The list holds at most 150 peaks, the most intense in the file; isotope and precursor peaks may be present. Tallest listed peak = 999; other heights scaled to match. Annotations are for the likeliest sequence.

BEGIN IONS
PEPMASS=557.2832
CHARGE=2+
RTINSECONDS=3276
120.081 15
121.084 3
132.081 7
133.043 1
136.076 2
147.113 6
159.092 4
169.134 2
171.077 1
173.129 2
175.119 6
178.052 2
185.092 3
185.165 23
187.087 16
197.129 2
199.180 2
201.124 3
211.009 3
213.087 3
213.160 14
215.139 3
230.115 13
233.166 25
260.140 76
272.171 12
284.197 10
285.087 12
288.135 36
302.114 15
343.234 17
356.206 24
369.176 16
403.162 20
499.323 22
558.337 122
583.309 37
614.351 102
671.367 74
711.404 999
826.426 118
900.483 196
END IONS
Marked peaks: 147.113 = y1+ +K; 343.234 = y3+ +PV; 614.351 = y6+ +PSS; 711.404 = y7+ +P; 356.206 = y7++; 826.426 = y8+ +D; 288.135 = b2+ +TW; 403.162 = b3+ +D; 260.140 = a2+; 169.134 = int. PV-CO; 185.092 = int. PS; 197.129 = int. PV; 213.087 = int. DP; 302.114 = int. WD; 369.176 = int. PPSS; 159.092 = imm(W)
Suggested sequence: TWDPPSSPVK
How sure: 80%
Next best: -

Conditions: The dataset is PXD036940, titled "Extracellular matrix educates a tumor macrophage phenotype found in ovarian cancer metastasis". The biological material was derived from Homo sapiens. Experimental condition: clinical group: ovarian cancer metastasis; extract: ECM enrichment, urea solubilization, trypsin digest. The proteins underwent trypsin digestion. Instrument of acquisition: Q Exactive.